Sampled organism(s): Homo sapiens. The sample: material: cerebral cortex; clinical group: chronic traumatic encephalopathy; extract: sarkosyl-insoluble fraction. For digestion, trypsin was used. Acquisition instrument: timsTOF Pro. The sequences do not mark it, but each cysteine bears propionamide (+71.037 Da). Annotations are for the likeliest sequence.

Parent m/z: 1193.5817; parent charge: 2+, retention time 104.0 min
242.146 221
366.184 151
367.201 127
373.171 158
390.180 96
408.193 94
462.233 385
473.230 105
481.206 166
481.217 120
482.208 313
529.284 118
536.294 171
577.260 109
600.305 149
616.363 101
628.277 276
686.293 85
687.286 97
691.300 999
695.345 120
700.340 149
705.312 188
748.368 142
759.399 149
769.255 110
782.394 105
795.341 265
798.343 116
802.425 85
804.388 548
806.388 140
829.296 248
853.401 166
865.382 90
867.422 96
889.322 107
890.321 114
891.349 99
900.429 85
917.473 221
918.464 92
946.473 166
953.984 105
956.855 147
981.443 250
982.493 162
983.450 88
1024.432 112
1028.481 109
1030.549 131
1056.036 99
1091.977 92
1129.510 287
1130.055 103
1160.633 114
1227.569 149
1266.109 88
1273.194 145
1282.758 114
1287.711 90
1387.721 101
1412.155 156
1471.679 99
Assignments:
mz,ion
462.233,y4
577.260,y5
691.300,y6
804.388,y7
917.473,y8
1030.549,y9
1387.721,y12
481.206,b4
628.277,b5
1227.569,b11
795.341,b7-H2O
981.443,b9-H2O
390.180,int GFGQ
Rank 1: [+42.0106]-SFFGFGQSVEVEILLNDAESR
P(correct): 99%
Mods: acetylation on the N-terminus | Elemental formula: C107H160N26O36 | Precursor error: -0.0 ppm | Explained intensity: 36% | Cleavages seen: 10 of 20 | Taxon: Homo sapiens